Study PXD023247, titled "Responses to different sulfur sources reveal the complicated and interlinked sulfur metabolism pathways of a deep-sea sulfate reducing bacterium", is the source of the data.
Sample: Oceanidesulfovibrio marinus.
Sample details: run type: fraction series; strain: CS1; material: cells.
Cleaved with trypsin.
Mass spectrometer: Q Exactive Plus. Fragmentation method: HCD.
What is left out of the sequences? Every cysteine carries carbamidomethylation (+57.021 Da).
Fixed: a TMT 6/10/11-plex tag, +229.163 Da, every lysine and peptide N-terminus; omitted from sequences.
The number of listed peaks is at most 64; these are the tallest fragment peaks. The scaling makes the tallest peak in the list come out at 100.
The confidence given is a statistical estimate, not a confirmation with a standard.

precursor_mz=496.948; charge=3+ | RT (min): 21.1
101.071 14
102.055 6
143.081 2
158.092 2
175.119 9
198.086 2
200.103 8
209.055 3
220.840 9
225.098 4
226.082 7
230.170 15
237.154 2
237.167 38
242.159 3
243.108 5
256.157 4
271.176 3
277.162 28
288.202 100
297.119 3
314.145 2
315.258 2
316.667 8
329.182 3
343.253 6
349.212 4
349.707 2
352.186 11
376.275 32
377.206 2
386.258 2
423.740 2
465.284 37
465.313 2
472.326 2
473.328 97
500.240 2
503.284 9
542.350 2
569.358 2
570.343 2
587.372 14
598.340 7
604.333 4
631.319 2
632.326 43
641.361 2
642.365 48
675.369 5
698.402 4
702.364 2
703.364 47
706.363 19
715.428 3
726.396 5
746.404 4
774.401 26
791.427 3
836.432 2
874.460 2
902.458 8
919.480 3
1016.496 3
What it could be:
* LCEAAQNPK, probability 99%
Modifications: only the fixed ones
Chemical formula: C58[13C]8H111N15[15N]2O19S
Theoretical neutral mass: 1487.8172 Da
Bond coverage: 8 of 8
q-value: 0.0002
Protein match: Aminotransferase (DQK91_00465, A0A6P1ZKY0)
Protein positions: 54-62
Organism: Oceanidesulfovibrio marinus
Observed mass: 1487.822 Da
Explained peaks: {"473.33": "y2", "703.36": "b4", "632.33": "b3", "237.17": "y2++", "376.28": "y1", "774.40": "b5", "230.17": "tag ion", "101.07": "imm(Q)", "587.37": "y3", "503.28": "b2", "902.46": "b6", "200.10": "int. AQ", "102.06": "imm(E)", "343.25": "b1", "675.37": "a4", "243.11": "int. QN", "604.33": "a3", "746.40": "a5", "698.40": "y4-NH3", "1016.50": "b7", "715.43": "y4", "143.08": "int. AA", "315.26": "a1", "314.15": "int. AQN", "874.46": "a6", "569.36": "y3-H2O", "570.34": "y3-NH3", "349.71": "y4-NH3++"}